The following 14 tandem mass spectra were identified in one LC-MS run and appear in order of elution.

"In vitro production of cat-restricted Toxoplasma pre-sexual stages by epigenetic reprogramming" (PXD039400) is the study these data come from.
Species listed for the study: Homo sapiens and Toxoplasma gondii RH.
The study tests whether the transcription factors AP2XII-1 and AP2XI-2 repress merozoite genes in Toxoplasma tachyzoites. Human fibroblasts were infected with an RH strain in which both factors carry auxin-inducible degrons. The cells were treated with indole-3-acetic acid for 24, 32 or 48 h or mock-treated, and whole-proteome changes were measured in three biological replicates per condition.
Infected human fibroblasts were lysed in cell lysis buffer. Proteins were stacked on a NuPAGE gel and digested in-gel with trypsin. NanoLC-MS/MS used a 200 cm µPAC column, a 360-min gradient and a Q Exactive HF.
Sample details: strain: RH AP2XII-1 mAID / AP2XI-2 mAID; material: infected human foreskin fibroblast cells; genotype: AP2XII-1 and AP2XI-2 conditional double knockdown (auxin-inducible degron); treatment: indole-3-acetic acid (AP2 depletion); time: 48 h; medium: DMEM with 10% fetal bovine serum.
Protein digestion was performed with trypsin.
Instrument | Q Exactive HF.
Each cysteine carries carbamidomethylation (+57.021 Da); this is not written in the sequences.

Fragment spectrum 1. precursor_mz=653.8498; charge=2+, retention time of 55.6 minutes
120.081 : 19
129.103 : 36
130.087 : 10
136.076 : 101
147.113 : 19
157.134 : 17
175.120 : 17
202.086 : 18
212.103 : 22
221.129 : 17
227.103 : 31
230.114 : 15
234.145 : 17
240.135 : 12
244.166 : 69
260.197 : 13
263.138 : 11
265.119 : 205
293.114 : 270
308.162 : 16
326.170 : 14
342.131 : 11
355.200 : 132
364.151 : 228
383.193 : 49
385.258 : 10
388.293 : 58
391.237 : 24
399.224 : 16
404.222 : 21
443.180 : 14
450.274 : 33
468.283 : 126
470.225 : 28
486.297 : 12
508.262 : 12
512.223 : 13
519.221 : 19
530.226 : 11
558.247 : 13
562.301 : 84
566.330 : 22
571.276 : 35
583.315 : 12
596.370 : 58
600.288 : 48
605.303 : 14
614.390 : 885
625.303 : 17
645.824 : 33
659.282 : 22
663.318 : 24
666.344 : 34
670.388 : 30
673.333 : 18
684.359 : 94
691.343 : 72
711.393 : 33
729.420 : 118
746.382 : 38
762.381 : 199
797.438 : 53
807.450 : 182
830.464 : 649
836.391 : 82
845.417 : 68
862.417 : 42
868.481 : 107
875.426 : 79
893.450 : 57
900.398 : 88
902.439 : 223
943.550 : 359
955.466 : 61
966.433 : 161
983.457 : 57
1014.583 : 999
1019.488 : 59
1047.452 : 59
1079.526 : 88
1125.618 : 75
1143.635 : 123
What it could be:
1) YEAITDPEKLK (confidence 99%)
Theoretical neutral mass: 1305.6816 Da
Order not shown by the fragments: P7-E8
Peak assignments: y1-H2O at 129.10 | y1-NH3 at 130.09 | Y immonium at 136.08 | y1 at 147.11 | internal PE at 227.10 | y2 at 260.20 | a2 at 265.12 | b2 at 293.11 | internal DPE at 342.13 | internal PEK at 355.20 | b3 at 364.15 | y3 at 388.29 | internal TDPE at 443.18 | internal PEKL at 468.28 | internal DPEK at 470.23 | y5 at 614.39 | y6 at 729.42 | y7 at 830.46 | y8 at 943.55 | y9 at 1014.58 | y10-H2O at 1125.62 | y10 at 1143.64

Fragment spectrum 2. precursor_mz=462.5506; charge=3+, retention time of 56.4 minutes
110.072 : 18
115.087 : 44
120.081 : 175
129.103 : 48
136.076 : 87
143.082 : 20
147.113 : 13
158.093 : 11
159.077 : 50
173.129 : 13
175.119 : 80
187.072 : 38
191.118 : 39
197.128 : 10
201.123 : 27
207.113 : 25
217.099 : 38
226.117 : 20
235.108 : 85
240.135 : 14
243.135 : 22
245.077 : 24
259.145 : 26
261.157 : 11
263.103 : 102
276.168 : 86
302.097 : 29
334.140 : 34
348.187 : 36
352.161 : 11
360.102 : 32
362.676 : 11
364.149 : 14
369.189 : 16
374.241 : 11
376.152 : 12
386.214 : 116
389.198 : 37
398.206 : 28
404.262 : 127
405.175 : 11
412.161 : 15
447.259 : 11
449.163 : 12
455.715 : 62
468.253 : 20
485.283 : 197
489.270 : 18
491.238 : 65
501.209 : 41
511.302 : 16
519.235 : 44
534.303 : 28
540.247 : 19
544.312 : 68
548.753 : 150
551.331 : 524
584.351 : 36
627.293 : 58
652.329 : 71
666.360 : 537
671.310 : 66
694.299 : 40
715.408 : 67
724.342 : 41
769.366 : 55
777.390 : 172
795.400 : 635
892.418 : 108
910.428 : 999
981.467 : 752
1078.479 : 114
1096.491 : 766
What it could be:
1) AAFDADEDFKTR (confidence 99%)
Theoretical neutral mass: 1384.6259 Da
Order not shown by the fragments: none
Peak assignments: a2 at 115.09 | F immonium at 120.08 | b2 at 143.08 | y1-NH3 at 158.09 | internal DA-CO at 159.08 | y1 at 175.12 | internal DA at 187.07 | internal FD-CO at 235.11 | internal DE at 245.08 | y2-NH3 at 259.15 | internal FD at 263.10 | y2 at 276.17 | internal DAD at 302.10 | internal AFD at 334.14 | internal DED at 360.10 | y6-H2O++ at 389.20 | y6++ at 398.21 | y3 at 404.26 | b4 at 405.18 | y7++ at 455.72 | y8++ at 491.24 | y4-NH3 at 534.30 | y9++ at 548.75 | y4 at 551.33 | y5 at 666.36 | y6-H2O at 777.39 | y6 at 795.40 | y7-H2O at 892.42 | y7 at 910.43 | y8 at 981.47 | y9-H2O at 1078.48 | y9 at 1096.49

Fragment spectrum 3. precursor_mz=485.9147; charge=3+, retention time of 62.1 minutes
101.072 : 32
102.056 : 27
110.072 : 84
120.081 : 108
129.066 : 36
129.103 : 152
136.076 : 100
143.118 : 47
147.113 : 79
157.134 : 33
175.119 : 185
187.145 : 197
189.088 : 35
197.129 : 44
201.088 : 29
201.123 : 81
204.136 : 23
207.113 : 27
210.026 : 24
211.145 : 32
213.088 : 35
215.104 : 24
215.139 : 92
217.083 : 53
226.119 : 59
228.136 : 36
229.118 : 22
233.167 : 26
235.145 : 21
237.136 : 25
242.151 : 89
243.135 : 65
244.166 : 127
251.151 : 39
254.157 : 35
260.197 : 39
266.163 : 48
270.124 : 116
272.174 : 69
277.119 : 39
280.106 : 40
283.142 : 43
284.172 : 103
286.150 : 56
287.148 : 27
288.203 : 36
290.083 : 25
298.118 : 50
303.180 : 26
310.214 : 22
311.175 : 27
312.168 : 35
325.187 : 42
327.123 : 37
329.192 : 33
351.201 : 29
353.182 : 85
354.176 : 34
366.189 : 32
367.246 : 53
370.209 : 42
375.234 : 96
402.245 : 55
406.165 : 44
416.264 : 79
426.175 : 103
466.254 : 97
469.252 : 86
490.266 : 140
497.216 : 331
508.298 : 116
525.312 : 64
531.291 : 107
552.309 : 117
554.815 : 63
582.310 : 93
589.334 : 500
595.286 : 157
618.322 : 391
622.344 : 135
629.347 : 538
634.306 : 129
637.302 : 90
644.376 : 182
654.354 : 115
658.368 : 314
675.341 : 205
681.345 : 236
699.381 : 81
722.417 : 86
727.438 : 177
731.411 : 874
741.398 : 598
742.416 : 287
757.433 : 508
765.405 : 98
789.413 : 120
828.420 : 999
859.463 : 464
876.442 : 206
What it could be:
1) QWEALSSEQLHK (confidence 99%)
Theoretical neutral mass: 1454.7154 Da
Order not shown by the fragments: Q1-L5, Q9-L10
Peak assignments: a1 at 101.07 | E immonium at 102.06 | H immonium at 110.07 | y1-H2O at 129.10 | y1 at 147.11 | y2-H2O at 266.16 | y2 at 284.17 | a2 at 287.15 | b2-NH3 at 298.12 | b3-H2O at 426.18 | b4-H2O at 497.22 | y4 at 525.31 | y5 at 654.35 | y6 at 741.40 | y7 at 828.42

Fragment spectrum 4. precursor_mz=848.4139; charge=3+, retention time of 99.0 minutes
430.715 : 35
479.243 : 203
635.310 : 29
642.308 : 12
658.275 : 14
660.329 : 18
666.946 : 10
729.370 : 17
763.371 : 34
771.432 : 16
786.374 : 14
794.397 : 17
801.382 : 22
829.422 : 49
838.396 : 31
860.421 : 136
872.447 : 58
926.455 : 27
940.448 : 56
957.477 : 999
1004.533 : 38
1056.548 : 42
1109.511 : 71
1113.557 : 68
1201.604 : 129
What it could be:
1) GNIDEEGITEVATTGVPPQTQSSGR (confidence 90%)
Theoretical neutral mass: 2542.2147 Da
Order not shown by the fragments: G1-E6, G7-T14, T20-R25
Peak assignments: y8++ at 430.72 | y9++ at 479.24 | y6 at 635.31 | b6 at 658.28 | y7 at 763.37 | y8 at 860.42 | y9-NH3 at 940.45 | y9 at 957.48 | y10 at 1056.55 | y11 at 1113.56

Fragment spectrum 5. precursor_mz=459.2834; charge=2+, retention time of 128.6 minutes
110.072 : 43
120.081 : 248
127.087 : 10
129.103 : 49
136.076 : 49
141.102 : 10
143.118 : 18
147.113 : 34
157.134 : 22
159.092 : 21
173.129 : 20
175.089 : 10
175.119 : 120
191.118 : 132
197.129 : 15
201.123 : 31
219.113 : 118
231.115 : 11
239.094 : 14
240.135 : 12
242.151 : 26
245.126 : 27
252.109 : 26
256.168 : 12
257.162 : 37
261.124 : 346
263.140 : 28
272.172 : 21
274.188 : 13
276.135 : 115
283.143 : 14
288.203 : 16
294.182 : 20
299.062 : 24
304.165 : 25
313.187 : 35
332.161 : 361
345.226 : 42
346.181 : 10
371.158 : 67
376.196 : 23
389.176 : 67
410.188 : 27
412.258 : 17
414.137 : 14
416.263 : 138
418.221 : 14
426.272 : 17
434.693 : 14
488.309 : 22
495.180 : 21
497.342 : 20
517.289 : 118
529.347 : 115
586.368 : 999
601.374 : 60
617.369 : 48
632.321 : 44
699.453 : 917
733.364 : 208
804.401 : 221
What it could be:
1) AFLGLAAVR (confidence 99%)
Theoretical neutral mass: 916.5494 Da
Order not shown by the fragments: A1-F2
Peak assignments: F immonium at 120.08 | y1 at 175.12 | a2 at 191.12 | b2 at 219.11 | internal GLA at 242.15 | internal LAA at 256.17 | y2-NH3 at 257.16 | y2 at 274.19 | internal GLAA at 313.19 | y3 at 345.23 | y4 at 416.26 | y5 at 529.35 | y6 at 586.37 | y7 at 699.45

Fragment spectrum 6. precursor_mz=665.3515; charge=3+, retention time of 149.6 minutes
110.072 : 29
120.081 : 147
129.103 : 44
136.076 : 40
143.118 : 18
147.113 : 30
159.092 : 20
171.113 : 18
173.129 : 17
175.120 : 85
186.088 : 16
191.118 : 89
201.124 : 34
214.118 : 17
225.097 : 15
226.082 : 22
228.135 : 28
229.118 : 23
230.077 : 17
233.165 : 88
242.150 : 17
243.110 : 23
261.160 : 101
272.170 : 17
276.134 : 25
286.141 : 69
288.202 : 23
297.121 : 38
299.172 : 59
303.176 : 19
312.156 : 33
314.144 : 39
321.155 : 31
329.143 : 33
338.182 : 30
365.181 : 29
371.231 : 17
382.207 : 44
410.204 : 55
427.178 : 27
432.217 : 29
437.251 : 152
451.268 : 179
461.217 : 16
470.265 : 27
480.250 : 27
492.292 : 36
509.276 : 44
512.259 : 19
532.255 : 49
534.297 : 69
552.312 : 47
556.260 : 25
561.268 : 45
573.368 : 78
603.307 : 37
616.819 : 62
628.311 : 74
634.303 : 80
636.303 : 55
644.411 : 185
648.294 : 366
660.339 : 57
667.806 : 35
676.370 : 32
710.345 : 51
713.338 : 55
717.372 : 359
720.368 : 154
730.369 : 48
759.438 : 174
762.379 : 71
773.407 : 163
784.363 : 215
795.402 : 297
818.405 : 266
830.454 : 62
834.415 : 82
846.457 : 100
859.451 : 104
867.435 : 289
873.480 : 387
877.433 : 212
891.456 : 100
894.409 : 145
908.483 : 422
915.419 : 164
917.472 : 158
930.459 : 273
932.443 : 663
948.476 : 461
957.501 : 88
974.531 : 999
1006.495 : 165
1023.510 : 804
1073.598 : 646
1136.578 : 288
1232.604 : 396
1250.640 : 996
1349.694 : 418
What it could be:
1) AFQNALVNLDIENNYKK (confidence 99%)
Theoretical neutral mass: 1993.0269 Da
Order not shown by the fragments: A1-N4, E12-N13, N14-K16
Peak assignments: F immonium at 120.08 | y1-H2O at 129.10 | Y immonium at 136.08 | y1 at 147.11 | a2 at 191.12 | internal NAL at 299.17 | internal QNA at 314.14 | b4 at 461.22 | y8++ at 512.26 | b5 at 532.26 | y4 at 552.31 | y10-H2O++ at 616.82 | b6-NH3 at 628.31 | y6 at 795.40 | y7-NH3 at 891.46 | y7 at 908.48 | y8-NH3 at 1006.50 | y8 at 1023.51 | y9 at 1136.58 | y10 at 1250.64 | y11 at 1349.69

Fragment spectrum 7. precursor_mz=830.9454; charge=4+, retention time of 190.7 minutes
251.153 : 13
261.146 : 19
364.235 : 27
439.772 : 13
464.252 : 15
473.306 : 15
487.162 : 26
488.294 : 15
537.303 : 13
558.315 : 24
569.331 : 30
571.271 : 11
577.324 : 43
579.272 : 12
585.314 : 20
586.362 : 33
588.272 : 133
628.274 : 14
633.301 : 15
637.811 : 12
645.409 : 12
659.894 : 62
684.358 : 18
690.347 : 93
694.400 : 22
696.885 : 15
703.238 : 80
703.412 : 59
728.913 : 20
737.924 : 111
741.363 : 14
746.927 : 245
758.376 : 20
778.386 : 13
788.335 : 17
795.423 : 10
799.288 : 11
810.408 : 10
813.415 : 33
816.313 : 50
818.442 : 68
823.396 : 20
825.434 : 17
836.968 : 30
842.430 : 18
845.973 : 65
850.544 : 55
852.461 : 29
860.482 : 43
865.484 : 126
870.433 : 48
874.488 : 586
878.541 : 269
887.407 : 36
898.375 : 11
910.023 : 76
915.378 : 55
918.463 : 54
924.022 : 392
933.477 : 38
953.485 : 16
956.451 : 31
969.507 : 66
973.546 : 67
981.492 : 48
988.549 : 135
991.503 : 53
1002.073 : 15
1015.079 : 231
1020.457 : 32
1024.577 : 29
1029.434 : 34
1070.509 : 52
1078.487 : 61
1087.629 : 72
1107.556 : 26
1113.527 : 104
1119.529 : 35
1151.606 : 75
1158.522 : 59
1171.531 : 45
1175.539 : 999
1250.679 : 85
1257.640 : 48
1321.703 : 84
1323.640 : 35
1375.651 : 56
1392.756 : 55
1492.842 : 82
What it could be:
1) RHFKPVLPPVFSSPTGVVTVPCNDTDLVNK (confidence 99%)
Theoretical neutral mass: 3319.7387 Da
Order not shown by the fragments: R1-K4, P5-L7, P9-V10, P14-T15, N23-D26, L27-K30
Peak assignments: b7++ at 439.77 | y4 at 473.31 | internal PCND at 487.16 | b8++ at 488.29 | b4 at 569.33 | y10-H2O++ at 579.27 | b10++ at 586.36 | y10++ at 588.27 | y11++ at 637.81 | b11++ at 659.89 | b12-H2O++ at 694.40 | internal PCNDTD at 703.24 | b12++ at 703.41 | b13-H2O++ at 737.92 | b13++ at 746.93 | y14-H2O++ at 778.39 | b15-H2O++ at 836.97 | b15++ at 845.97 | a7 at 850.54 | b16-H2O++ at 865.48 | b16++ at 874.49 | b7 at 878.54 | y8 at 918.46 | b17++ at 924.02 | b18++ at 973.55 | b19-H2O++ at 1015.08 | y9 at 1078.49 | y10-NH3 at 1158.52 | y10 at 1175.54 | b23-NH3++ at 1250.68 | y12 at 1375.65 | b13 at 1492.84

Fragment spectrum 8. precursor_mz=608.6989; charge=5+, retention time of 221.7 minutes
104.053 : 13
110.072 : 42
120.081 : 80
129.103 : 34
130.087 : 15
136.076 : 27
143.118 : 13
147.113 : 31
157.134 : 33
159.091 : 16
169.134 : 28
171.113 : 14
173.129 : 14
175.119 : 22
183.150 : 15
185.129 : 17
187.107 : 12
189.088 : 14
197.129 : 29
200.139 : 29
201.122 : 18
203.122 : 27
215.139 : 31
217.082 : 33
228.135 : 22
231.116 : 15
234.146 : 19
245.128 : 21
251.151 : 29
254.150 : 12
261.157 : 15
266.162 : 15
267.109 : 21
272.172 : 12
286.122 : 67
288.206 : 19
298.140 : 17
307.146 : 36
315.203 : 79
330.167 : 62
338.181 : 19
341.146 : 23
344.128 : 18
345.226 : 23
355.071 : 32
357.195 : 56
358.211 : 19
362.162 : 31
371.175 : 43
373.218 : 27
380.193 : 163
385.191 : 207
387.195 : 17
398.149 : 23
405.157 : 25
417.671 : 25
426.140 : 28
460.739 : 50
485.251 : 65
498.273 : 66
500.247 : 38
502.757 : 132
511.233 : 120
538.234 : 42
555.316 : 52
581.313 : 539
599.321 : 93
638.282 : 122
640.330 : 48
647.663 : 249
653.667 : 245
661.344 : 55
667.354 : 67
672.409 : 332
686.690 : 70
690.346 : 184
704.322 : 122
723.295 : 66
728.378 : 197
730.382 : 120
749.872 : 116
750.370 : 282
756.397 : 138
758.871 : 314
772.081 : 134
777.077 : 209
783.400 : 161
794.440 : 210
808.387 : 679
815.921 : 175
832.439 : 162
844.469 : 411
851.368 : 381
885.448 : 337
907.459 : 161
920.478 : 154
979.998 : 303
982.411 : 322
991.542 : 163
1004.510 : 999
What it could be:
1) LEHMPDQMVSELLHTTAWHNNTLGHK (confidence 90%)
Theoretical neutral mass: 3038.4491 Da
Order not shown by the fragments: L1-H3, P5-D6, S10-L13, T15-W18, H19-H25
Peak assignments: M immonium at 104.05 | H immonium at 110.07 | y1-H2O at 129.10 | y1-NH3 at 130.09 | y1 at 147.11 | W immonium at 159.09 | a2 at 215.14 | y2-H2O at 266.16 | internal SEL at 330.17 | internal PDQ at 341.15 | internal MPD at 344.13 | b6++ at 362.16 | b3 at 380.19 | internal EHM at 398.15 | b7-NH3++ at 417.67 | y8++ at 460.74 | b4 at 511.23 | y17+++ at 653.67 | y18+++ at 686.69 | y12++ at 690.35 | y13-H2O++ at 749.87 | y13-NH3++ at 750.37 | y13++ at 758.87 | b7 at 851.37 | y8 at 920.48 | y17++ at 980.00 | b8 at 982.41

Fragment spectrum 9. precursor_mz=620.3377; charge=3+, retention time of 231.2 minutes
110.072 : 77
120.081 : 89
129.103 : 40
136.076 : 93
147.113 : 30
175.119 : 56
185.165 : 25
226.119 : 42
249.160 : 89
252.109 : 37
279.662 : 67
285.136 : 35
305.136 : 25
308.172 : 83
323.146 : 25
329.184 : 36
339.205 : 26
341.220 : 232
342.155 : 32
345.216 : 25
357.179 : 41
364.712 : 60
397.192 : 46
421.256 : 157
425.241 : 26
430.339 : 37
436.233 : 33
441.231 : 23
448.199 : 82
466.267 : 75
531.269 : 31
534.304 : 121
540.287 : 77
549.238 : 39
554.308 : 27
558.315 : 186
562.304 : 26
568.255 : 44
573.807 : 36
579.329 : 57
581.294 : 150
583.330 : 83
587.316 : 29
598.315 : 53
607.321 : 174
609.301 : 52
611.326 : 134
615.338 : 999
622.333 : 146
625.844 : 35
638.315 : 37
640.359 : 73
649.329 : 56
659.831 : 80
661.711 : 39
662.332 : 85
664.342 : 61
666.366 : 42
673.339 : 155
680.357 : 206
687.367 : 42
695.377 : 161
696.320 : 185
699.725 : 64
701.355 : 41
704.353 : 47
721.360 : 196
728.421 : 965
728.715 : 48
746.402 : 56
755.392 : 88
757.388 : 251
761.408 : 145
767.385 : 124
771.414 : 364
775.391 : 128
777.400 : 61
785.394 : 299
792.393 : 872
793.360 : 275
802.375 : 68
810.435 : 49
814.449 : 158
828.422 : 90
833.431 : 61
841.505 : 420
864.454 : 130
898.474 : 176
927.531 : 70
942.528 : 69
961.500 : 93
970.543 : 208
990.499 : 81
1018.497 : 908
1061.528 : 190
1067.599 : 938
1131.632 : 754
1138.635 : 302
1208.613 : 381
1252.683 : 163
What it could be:
1) GADLLHNAPEILGHFVR (confidence 99%)
Theoretical neutral mass: 1857.9850 Da
Order not shown by the fragments: G1-L4, F15-V16
Peak assignments: H immonium at 110.07 | F immonium at 120.08 | y1 at 175.12 | internal HN at 252.11 | y4++ at 279.66 | internal HF at 285.14 | y5++ at 308.17 | internal HNA at 323.15 | a4 at 329.18 | internal GHF at 342.16 | b4 at 357.18 | y6++ at 364.71 | y3 at 421.26 | internal LHNA at 436.23 | y9++ at 534.30 | y4 at 558.32 | a6 at 579.33 | y5-NH3 at 598.32 | b6 at 607.32 | y5 at 615.34 | y12++ at 695.38 | b7 at 721.36 | y6 at 728.42 | b8 at 792.39 | y7 at 841.51 | y8 at 970.54 | a10 at 990.50 | b10 at 1018.50 | y9 at 1067.60 | y10 at 1138.64 | y11 at 1252.68

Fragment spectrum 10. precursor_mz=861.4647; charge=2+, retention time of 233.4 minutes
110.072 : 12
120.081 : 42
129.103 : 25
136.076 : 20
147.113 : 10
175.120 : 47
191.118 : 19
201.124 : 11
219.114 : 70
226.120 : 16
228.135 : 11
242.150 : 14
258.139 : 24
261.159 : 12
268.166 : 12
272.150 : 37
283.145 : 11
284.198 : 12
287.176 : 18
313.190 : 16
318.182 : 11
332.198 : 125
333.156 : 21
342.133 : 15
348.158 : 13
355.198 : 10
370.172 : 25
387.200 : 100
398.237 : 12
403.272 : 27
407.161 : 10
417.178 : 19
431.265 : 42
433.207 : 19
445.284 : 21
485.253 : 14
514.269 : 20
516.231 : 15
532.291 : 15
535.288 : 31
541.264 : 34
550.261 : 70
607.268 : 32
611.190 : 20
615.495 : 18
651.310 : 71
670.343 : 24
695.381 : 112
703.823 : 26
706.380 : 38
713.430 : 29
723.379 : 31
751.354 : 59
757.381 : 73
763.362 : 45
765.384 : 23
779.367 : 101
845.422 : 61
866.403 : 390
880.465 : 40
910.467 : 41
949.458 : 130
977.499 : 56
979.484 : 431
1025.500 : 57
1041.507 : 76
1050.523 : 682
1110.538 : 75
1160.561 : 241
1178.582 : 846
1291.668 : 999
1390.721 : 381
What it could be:
1) FALVLQALSQTYPDR (confidence 99%)
Theoretical neutral mass: 1720.9148 Da
Order not shown by the fragments: F1-A2, P13-D14
Peak assignments: F immonium at 120.08 | Y immonium at 136.08 | y1 at 175.12 | a2 at 191.12 | internal LS at 201.12 | b2 at 219.11 | internal LQ at 242.15 | internal ALV at 284.20 | internal LQA at 313.19 | b3 at 332.20 | y3-NH3 at 370.17 | y3 at 387.20 | a4 at 403.27 | b4 at 431.27 | y4 at 550.26 | y5 at 651.31 | y6 at 779.37 | y7 at 866.40 | y8 at 979.48 | y9 at 1050.52 | y10-H2O at 1160.56 | y10 at 1178.58 | y11 at 1291.67 | y12 at 1390.72

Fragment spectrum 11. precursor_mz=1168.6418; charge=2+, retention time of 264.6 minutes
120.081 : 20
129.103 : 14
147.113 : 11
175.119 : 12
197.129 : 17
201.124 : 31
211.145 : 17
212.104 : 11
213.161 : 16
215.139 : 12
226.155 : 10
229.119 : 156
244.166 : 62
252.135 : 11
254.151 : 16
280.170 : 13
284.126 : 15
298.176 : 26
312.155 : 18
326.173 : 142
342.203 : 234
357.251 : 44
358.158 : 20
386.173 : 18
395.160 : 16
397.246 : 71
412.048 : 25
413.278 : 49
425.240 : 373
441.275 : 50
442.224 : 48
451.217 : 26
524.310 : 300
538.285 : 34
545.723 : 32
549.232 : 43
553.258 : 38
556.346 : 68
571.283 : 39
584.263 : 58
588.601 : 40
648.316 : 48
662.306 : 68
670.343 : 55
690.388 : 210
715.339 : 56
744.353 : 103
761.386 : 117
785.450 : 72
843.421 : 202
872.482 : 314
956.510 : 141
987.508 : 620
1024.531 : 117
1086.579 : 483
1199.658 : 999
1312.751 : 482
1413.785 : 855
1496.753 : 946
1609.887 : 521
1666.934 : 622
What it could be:
1) VELVNDGPVTILVDSTQAQLPK (confidence 99%)
Theoretical neutral mass: 2335.2635 Da
Order not shown by the fragments: V1-E2, N5-D6, G7-V9, T16-Q17, A18-Q19
Peak assignments: y1-H2O at 129.10 | y1 at 147.11 | internal PV at 197.13 | a2 at 201.12 | internal LP at 211.15 | internal LV at 213.16 | internal TI at 215.14 | y2-H2O at 226.16 | b2 at 229.12 | y2 at 244.17 | internal GPV at 254.15 | internal PVT at 298.18 | b3 at 342.20 | y3 at 357.25 | a4 at 413.28 | b4 at 441.28 | b5-NH3 at 538.29 | y5 at 556.35 | b6 at 670.34 | y7 at 785.45 | y8 at 872.48 | y9 at 987.51 | b10 at 1024.53 | y10 at 1086.58 | y11 at 1199.66 | y12 at 1312.75 | y13 at 1413.79 | y16 at 1666.93

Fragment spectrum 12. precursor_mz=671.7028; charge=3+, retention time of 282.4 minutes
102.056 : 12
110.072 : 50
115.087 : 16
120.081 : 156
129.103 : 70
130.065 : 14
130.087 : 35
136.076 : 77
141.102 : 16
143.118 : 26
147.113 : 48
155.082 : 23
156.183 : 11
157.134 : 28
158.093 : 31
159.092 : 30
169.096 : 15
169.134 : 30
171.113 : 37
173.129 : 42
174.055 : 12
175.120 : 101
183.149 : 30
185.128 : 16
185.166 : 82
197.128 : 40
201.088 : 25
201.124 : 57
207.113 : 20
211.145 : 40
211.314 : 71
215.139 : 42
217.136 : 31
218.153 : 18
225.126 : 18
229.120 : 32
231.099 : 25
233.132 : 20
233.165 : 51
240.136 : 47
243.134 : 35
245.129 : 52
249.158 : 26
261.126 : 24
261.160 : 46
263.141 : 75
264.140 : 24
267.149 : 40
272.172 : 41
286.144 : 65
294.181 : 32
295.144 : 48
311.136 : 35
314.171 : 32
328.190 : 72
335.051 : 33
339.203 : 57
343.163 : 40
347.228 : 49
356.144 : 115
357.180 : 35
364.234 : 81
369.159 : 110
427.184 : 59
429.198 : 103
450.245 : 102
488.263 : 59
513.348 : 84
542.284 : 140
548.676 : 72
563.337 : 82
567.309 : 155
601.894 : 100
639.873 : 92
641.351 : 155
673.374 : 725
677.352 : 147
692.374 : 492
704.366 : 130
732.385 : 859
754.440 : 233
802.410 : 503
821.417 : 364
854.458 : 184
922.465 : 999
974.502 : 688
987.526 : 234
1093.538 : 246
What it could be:
1) LVDLEAILSGSLEAQQQAK (confidence 90%)
Theoretical neutral mass: 2012.0790 Da
Order not shown by the fragments: L1-D3, L4-A6, L8-L12, A14-Q17
Peak assignments: E immonium at 102.06 | y1-H2O at 129.10 | y1-NH3 at 130.09 | y1 at 147.11 | a2 at 185.17 | y2-NH3 at 201.12 | y2 at 218.15 | internal LEA at 314.17 | b3 at 328.19 | internal DLEA at 429.20 | b6 at 641.35 | y6 at 673.37 | b7 at 754.44 | y7 at 802.41

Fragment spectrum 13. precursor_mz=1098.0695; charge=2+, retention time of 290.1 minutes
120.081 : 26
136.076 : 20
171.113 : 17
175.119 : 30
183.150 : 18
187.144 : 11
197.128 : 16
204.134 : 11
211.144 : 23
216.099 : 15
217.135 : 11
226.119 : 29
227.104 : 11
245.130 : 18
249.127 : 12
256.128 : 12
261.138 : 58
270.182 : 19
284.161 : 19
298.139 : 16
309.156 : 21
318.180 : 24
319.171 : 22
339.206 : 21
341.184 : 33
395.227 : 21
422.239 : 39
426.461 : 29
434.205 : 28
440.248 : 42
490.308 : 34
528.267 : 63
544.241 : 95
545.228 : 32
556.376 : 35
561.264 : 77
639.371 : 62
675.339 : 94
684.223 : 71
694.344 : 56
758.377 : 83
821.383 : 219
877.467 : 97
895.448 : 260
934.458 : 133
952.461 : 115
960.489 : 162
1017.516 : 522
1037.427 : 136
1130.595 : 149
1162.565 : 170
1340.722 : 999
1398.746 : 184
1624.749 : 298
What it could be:
1) LGVSTIYGIEEVLM[Oxidation]IQDNGK (confidence 90%)
Theoretical neutral mass: 2194.1191 Da
Order not shown by the fragments: L1-G2, S4-E10, E11-V12, M14-I15, Q16-D17, G19-K20
Peak assignments: Y immonium at 136.08 | b2 at 171.11 | y2 at 204.13 | b3 at 270.18 | y3 at 318.18 | b4-H2O at 339.21 | b5-H2O at 440.25 | y5-NH3 at 544.24 | y5 at 561.26 | y12-NH3++ at 694.34 | y7 at 821.38 | y8 at 934.46 | y10 at 1162.57

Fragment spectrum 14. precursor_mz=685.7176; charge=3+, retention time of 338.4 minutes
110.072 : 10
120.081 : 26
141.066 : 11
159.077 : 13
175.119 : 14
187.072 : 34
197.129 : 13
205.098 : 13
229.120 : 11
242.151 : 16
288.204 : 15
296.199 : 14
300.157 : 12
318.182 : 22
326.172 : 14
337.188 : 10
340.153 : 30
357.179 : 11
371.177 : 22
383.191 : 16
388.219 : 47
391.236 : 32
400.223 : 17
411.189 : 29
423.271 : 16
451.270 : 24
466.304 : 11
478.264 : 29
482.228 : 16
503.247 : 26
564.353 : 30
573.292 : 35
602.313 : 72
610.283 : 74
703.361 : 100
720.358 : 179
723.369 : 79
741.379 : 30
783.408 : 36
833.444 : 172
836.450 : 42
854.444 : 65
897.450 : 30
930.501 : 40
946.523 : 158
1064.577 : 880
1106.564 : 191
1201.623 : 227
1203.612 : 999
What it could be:
1) GEAGLLSLLHPLAFASSPFK (confidence 90%)
Theoretical neutral mass: 2054.1201 Da
Order not shown by the fragments: G1-E2, A3-H10, P11-L12, F14-S16, P18-K20
Peak assignments: H immonium at 110.07 | F immonium at 120.08 | a2 at 159.08 | b2 at 187.07 | y3 at 391.24 | internal SLLH at 451.27 | y4 at 478.26 | y7 at 783.41 | y8 at 854.44 | y10 at 1064.58
Likely interfering peptide: QLDAAELLPCLIFNFHR (3+), giving y1 at 175.12 | b2 at 242.15 | b3 at 357.18 | y4 at 573.29 | y5 at 720.36 | b7 at 741.38 | y6 at 833.44 | y7 at 946.52 | y8 at 1106.56 | y9 at 1203.61